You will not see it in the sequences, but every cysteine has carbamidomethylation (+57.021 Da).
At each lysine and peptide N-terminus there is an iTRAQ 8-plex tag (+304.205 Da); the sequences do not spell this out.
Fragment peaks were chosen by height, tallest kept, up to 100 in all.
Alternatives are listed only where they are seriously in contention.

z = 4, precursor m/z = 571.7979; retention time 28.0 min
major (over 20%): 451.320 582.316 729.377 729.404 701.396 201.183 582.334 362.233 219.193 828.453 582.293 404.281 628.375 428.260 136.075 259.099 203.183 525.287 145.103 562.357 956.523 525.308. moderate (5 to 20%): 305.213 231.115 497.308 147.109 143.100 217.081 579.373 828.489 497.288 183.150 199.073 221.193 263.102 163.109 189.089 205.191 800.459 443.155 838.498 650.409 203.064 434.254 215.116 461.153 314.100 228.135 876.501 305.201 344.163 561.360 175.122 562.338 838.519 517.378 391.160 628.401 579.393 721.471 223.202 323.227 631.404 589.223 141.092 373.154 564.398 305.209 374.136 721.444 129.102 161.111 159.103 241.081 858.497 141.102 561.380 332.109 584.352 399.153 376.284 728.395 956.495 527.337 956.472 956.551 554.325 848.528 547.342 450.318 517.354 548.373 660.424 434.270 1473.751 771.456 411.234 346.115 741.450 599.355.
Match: GYGFVQFDSEEAAQK
Assignment confidence: 0.99
PTMs: only the fixed ones
Bond coverage: 10 of 14
Fragment annotation:
451.320  y1
579.373  y2
650.409  y3
721.444  y4
362.233  b1
525.308  b2
582.316  b3
729.377  b4
828.453  b5
956.523  b6
561.360  y2-H2O
562.357  y2-NH3
582.293  y8-H2O 2+
497.308  a2
554.325  a3
800.459  a5
314.100  int. DSE-H2O
332.109  int. DSE
391.160  int. QFD
461.153  int. DSEE
136.075  Imm-Y
305.213  tag ion
Probably mixed in: VLNTGSPITVPVGR (3+, m/z 572.01): y4 428.260, y6 628.375, b3 631.404, b6 876.501

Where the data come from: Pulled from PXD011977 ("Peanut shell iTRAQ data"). Species: Arachis hypogaea. Recorded for this sample: run type: fraction series; material: shell; extract: high-pH reversed-phase peptide fraction; itraq channels: mixed treatment conditions. The protein sample was treated with trypsin for digestion. Tandem mass spectra were obtained on TripleTOF 5600.